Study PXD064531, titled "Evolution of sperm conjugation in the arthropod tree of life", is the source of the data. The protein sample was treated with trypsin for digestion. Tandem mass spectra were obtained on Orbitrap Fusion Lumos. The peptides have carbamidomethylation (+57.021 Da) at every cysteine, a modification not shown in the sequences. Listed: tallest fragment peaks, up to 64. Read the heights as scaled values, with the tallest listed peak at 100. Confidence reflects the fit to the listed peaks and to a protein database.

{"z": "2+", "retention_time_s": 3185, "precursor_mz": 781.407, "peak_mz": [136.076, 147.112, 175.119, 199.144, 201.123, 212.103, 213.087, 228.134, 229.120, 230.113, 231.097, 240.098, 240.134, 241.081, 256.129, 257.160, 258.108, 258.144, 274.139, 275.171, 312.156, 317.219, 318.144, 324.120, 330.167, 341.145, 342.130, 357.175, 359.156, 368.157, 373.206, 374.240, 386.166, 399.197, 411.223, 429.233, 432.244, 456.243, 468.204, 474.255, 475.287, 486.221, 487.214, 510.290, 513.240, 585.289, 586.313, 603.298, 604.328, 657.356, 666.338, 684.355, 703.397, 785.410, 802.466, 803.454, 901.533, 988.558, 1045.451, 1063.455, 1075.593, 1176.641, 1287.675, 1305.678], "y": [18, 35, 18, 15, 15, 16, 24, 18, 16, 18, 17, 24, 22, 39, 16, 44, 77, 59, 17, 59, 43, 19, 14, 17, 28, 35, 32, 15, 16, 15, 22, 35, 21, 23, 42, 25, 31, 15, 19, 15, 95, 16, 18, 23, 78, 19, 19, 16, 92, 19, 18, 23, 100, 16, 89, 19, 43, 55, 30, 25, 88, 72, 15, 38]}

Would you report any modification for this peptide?
The answer is no.

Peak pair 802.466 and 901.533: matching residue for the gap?
The peaks are 99.067 apart, matching valine (V) with residue mass 99.068.

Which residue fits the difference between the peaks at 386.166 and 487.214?
Delta = 101.048; match: threonine (T) (residue mass 101.048).

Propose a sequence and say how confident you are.
GAQETSSVVVETVQK
Estimated probability: 99%

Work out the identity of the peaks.
147.11  y(1)
199.14  VV internal
201.12  TV internal
213.09  ET-H2O internal
228.13  VQ internal
230.11  QE-CO internal
231.10  ET internal
240.10  b(3)-NH3
256.13  SSV-H2O internal
257.16  y(2)-H2O
258.11  QE internal
258.14  y(2)-NH3
274.14  SSV internal
275.17  y(2)
312.16  VET-H2O internal
330.17  VET internal
341.15  QET-H2O internal
359.16  QET internal
368.16  b(4)-H2O
373.21  SSVV internal
374.24  y(3)
386.17  b(4)
429.23  VVET internal
475.29  y(4)
487.21  b(5)
586.31  y(5)-H2O
604.33  y(5)
703.40  y(6)
802.47  y(7)
901.53  y(8)
988.56  y(9)
1075.59  y(10)
1176.64  y(11)
1287.68  y(12)-H2O
1305.68  y(12)

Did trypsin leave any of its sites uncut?
There are none.